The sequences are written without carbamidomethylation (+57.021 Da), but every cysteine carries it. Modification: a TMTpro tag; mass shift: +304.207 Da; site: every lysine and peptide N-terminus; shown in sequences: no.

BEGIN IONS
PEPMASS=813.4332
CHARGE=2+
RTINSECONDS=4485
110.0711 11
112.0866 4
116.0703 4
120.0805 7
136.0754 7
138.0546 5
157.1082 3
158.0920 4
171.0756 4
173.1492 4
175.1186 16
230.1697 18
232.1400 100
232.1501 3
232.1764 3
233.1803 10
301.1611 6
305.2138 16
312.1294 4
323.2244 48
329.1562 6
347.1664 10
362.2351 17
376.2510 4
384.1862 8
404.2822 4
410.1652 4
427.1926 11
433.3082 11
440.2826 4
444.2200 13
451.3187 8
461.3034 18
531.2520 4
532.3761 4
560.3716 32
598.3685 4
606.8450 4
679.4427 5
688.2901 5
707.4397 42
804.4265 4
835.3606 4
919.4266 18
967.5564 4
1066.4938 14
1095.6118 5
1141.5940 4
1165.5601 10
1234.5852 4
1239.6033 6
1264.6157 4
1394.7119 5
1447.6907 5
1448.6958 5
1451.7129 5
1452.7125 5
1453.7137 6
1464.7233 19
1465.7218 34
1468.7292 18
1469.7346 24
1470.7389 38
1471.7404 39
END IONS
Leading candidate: GVVFPYQSPN[Deamidated]GR (0.99)
Mods: deamidation on N10
Chemical formula: C68[13C]7H113N17[15N]2O21
Error: -1.0 ppm
Intensity explained: 50%
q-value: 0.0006
Taxon: Homo sapiens
Peaks accounted for: {"112.0866": "R-17 immonium", "120.0805": "F immonium", "136.0754": "Y immonium", "157.1082": "y1-18", "158.0920": "y1-17", "175.1186": "y1", "232.1400": "y2", "305.2138": "whole tag", "329.1562": "y3-18", "347.1664": "y3", "362.2351": "b1", "427.1926": "y4-17", "433.3082": "a2", "444.2200": "y4", "461.3034": "b2", "531.2520": "y5", "532.3761": "a3", "560.3716": "b3", "679.4427": "a4", "688.2901": "internal PYQSPN[Deamidated]", "707.4397": "b4", "804.4265": "precursor-18^2+", "919.4266": "y8", "967.5564": "b6", "1066.4938": "y9", "1095.6118": "b7", "1165.5601": "y10"}

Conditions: Biological source: Homo sapiens. Enzyme: trypsin. Precursors were fragmented using HCD; instrument: Orbitrap Exploris 480.